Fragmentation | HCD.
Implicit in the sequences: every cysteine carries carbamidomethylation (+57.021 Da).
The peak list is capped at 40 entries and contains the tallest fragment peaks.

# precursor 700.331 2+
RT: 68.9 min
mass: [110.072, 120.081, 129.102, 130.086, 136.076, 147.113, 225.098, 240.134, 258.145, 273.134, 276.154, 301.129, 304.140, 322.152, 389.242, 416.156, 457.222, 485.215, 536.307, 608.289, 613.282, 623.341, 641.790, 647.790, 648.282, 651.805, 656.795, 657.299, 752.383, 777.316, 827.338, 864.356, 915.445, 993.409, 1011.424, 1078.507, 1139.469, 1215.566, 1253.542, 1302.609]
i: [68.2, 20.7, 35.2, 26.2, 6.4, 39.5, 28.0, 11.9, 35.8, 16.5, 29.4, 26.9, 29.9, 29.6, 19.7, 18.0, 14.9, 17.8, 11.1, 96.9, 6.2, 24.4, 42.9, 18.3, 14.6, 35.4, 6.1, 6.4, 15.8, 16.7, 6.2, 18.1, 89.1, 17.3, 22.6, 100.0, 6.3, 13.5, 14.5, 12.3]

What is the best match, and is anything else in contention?
PSHYYESFLEK (firm)

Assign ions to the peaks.
Imm-H at 110.07, Imm-F at 120.08, y1-18 at 129.10, y1-17 at 130.09, Imm-Y at 136.08, y1 at 147.11, int SH at 225.10, y2-18 at 258.15, int HY-28 at 273.13, y2 at 276.15, int HY at 301.13, b3-18 at 304.14, b3 at 322.15, y3 at 389.24, a4 at 457.22, b4 at 485.22, y4 at 536.31, y9^2+ at 608.29, y5 at 623.34, b5 at 648.28, y10^2+ at 651.81, y6 at 752.38, b6 at 777.32, b7 at 864.36, y7 at 915.45, b8-18 at 993.41, b8 at 1011.42, y8 at 1078.51, y9 at 1215.57, b10 at 1253.54, y10 at 1302.61

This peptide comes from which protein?
Signal-transducing adaptor protein 2 (STAP2, Q9UGK3), residues 18 to 28.

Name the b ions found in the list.
b3, b4, b5, b6, b7, b8 and b10.

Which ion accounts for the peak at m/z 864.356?
Assignment for m/z 864.356: b7, i.e. the first 7 residues (PSHYYES), charge 1+.